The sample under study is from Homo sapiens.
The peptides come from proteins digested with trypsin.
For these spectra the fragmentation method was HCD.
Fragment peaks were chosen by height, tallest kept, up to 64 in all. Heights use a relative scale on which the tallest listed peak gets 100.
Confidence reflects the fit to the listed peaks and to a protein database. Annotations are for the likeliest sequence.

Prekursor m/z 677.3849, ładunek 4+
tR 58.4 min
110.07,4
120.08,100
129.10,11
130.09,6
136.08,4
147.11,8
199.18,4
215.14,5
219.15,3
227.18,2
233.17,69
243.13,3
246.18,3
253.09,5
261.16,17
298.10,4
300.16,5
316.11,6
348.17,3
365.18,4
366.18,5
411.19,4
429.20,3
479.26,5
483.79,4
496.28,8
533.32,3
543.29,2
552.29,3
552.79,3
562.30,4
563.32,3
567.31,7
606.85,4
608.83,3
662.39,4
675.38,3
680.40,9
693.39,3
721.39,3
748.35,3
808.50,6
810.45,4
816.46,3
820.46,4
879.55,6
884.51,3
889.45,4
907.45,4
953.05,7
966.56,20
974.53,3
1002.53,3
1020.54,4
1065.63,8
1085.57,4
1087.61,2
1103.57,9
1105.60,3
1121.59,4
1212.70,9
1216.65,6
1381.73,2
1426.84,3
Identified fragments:
110.07 H immonium
120.08 F immonium
129.10 y1-H2O
130.09 y1-NH3
136.08 Y immonium
147.11 y1
199.18 int(LI-CO)
215.14 int(LT)
227.18 int(LI)
233.17 a2
243.13 int(LE)
246.18 y2
253.09 int(HD)
261.16 b2
298.10 int(EGE-H2O)
300.16 int(LEG)
316.11 int(EGE)
366.18 int(IHD)
429.20 int(LEGE)
479.26 int(LIHD)
483.79 y9++
496.28 y4
533.32 y10++
567.31 y5
606.85 y11++
662.39 y6-H2O
680.40 y6
808.50 y7
884.51 y16++
953.05 y17++
966.56 y9
1065.63 y10
1212.70 y11
1381.73 b12
1426.84 y13
Ranking:
#1 FLEGELIHDLLTIFVSAKLASYVK [confident]
Mods: none | Protein: Eukaryotic translation initiation factor 3 subunit M (EIF3M, Q7L2H7) | Taxon: Homo sapiens | Neutral mass: 2705.510 Da | Order not shown by the fragments: F1-L2, E3-I7, D9-L11, S16-A17, S21-Y22